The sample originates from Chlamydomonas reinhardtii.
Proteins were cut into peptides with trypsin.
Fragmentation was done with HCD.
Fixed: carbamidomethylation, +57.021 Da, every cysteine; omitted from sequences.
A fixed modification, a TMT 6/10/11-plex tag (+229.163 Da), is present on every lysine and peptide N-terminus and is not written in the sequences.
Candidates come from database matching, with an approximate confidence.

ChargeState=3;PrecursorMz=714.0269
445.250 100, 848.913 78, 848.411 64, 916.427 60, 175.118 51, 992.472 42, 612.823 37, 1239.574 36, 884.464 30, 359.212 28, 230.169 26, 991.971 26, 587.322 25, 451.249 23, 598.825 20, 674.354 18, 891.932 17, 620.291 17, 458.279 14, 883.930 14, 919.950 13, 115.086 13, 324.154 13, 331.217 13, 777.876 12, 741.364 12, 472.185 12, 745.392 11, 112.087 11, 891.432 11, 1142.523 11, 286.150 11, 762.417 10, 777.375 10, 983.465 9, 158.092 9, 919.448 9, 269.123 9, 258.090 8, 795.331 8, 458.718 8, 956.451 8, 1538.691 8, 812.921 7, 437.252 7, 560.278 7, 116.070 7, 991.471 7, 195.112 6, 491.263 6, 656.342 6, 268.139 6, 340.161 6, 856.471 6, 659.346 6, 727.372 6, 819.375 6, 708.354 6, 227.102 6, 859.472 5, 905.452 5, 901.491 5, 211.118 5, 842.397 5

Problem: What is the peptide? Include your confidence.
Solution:
- EVESARPPEPCVDAAQR, 99%

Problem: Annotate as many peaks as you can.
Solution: 175.118: y1 | 445.250: y4 | 560.278: y5 | 659.346: y6 | 819.375: y7 | 916.427: y8 | 458.718: y8 2+ | 1142.523: y10 | 1239.574: y11 | 620.291: y11 2+ | 777.375: y14 2+ | 891.432: y16 2+ | 359.212: b1 | 458.279: b2 | 587.322: b3 | 674.354: b4 | 745.392: b5 | 901.491: b6 | 451.249: b6 2+ | 612.823: b9 2+ | 741.364: b11 2+ | 848.411: b13 2+ | 883.930: b14 2+ | 919.448: b15 2+ | 158.092: y1-NH3 | 286.150: y2-NH3 | 656.342: b4-H2O | 884.464: b6-NH3 | 491.263: b7-NH3 2+ | 331.217: a1 | 708.354: precursor-NH3 3+ | 195.112: int(PP) | 227.102: int(PE) | 258.090: int(PC) | 324.154: int(PPE) | 472.185: int(PCVD) | 112.087: immonium R-NH3 | 230.169: cleaved tag | 777.876: y14 2+ iso1 | 848.913: b13 2+ iso1 | 891.932: y16 2+ iso1 | 919.950: b15 2+ iso1

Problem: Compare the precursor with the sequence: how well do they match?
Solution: Compared with the calculated m/z (714.0267), the error amounts to +0.3 ppm.

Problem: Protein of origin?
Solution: Uncharacterized protein (CHLRE_12g485000v5, A8JHR6), residues 335 to 351 (not unique: other genes encoding it, 1).

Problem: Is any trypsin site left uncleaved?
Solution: No.